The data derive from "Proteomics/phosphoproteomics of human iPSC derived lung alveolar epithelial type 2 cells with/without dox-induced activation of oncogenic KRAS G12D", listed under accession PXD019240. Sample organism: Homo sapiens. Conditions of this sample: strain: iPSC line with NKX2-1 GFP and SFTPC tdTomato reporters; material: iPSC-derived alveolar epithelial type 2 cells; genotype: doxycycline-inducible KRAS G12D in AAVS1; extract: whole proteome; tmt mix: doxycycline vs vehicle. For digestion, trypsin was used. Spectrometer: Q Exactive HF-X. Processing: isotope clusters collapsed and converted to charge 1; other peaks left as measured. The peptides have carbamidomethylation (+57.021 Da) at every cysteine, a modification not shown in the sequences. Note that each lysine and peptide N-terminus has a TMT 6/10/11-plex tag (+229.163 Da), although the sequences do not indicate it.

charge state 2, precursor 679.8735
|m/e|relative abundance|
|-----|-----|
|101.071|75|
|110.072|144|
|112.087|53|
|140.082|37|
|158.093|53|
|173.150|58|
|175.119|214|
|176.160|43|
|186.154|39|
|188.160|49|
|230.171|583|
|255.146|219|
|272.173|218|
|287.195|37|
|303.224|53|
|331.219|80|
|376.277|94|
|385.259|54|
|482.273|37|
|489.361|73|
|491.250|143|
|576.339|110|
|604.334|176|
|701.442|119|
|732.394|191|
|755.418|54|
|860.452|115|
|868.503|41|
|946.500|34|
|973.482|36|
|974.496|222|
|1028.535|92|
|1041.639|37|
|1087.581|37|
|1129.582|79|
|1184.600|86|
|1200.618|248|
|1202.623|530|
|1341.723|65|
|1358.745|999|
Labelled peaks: 101.071 [imm Q], 112.087 [imm R-NH3], 158.093 [y1-NH3+], 175.119 [y1+], 230.171 [tag ion], 255.146 [y2-NH3+], 272.173 [y2+], 303.224 [a1+], 331.219 [b1+], 385.259 [y3+], 482.273 [y4-NH3+], 491.250 [b2+], 576.339 [a3+], 604.334 [b3+], 732.394 [b4+], 755.418 [y6+], 860.452 [b5+], 868.503 [y7+], 946.500 [a6+], 974.496 [b6+], 1028.535 [y8+], 1087.581 [b7+], 1358.745 [prec+]
Top candidate: TCIQQNIPR (0.99)
Chemical formula: C54[13C]4H100N17[15N]O17S | Theoretical neutral mass: 1357.7339 Da | Matched intensity: 69% | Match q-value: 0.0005 | From protein: TRIO and F-actin-binding protein (TRIOBP, Q9H2D6) | Protein positions: 817-825